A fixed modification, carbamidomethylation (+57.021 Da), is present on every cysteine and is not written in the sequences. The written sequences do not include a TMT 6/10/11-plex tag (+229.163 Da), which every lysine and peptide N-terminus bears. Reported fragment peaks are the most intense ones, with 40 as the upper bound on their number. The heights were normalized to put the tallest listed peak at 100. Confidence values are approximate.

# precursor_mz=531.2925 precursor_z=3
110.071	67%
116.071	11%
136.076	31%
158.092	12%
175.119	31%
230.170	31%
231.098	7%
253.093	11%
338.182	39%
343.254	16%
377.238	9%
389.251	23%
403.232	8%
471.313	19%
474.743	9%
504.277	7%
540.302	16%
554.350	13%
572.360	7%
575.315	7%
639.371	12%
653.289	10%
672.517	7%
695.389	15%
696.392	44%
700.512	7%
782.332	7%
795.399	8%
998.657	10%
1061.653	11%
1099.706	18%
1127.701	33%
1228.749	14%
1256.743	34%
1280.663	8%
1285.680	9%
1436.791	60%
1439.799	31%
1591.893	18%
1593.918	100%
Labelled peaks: 136.08 [imm. Y] | 158.09 [y1-NH3] | 175.12 [y1] | 230.17 [whole tag] | 343.25 [b1] | 389.25 [y3] | 471.31 [b2] | 504.28 [y4] | 554.35 [b3-H2O] | 572.36 [b3] | 575.32 [y5] | 795.40 [y7]
Candidate sequences:
1. IQTQPGYAN[Deamidated]TLR [almost certain, 99%]
Calculated mass: 1590.8569 Da
Error: -0.7 ppm
Intensity explained: 25%
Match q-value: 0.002
Protein: Solute carrier family 25 member 3 (SLC25A3, Q00325)
Protein positions: 190-201
Taxon: Homo sapiens

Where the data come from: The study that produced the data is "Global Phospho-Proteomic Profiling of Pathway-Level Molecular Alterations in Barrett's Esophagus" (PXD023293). Species of origin: Homo sapiens. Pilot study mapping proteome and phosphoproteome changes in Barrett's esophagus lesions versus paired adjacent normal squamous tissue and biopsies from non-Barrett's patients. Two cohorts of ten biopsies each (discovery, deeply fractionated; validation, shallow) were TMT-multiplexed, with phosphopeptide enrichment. Experimental condition: material: esophageal biopsy; multiplexed: Barrett's esophagus, paired adjacent normal and non-Barrett's control biopsies. Peptides were generated by digestion with trypsin. Note that the instrument was Q Exactive HF-X. Processing: isotope clusters collapsed and converted to charge 1; other peaks left as measured.